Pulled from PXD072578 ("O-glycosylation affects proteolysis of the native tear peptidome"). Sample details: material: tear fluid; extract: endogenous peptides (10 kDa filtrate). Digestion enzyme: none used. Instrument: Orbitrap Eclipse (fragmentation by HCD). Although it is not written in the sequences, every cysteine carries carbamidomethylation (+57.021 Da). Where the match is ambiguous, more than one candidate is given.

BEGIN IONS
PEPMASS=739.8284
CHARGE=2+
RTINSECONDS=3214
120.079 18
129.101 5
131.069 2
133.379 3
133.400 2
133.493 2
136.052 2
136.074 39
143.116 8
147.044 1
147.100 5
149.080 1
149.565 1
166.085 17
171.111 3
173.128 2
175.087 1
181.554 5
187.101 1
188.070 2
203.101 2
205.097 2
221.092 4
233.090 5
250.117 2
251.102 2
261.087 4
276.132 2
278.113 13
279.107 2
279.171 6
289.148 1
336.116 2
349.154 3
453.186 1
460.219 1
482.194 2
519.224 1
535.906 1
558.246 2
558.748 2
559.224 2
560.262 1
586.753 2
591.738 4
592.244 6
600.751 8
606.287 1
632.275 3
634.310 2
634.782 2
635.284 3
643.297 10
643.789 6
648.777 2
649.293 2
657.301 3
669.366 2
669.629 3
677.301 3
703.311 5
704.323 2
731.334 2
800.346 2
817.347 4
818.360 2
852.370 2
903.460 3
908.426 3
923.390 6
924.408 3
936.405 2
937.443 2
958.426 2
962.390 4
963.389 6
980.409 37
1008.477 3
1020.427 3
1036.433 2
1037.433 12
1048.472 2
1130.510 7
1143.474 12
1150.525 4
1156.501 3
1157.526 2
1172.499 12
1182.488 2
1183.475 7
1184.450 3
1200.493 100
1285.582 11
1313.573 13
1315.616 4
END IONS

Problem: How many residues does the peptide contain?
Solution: Residues: 13.

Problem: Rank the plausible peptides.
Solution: YNAGDRSTDYGIF
ID confidence: almost certain, 99%

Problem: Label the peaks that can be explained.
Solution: 1200.493 is b11, 136.074 is Y immonium, 980.409 is b9, 120.079 is F immonium, 166.085 is y1, 278.113 is b2, 1313.573 is b12, 1143.474 is b10, 1172.499 is a11, 1285.582 is a12, 600.751 is b11++, 1183.475 is b11-NH3, 1130.510 is y10, 592.244 is b11-NH3++, 963.389 is b9-NH3, 279.171 is y2, 591.738 is b11-H2O++, 962.390 is b9-H2O, 261.087 is b2-NH3, 221.092 is internal YG, 1315.616 is y12, 677.301 is b6, 657.301 is b12++, 349.154 is b3, 250.117 is a2, 1182.488 is b11-H2O, 648.777 is b12-NH3++, 649.293 is y12-H2O++, 482.194 is b9-NH3++, 460.219 is internal DRST

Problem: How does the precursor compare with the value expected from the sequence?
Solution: Expected m/z 739.8310; deviation -3.5 ppm.

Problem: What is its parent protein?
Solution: Lysozyme C (LYZ, P61626), residues 63 to 75.

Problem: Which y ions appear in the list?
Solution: y1, y2, y10 and y12.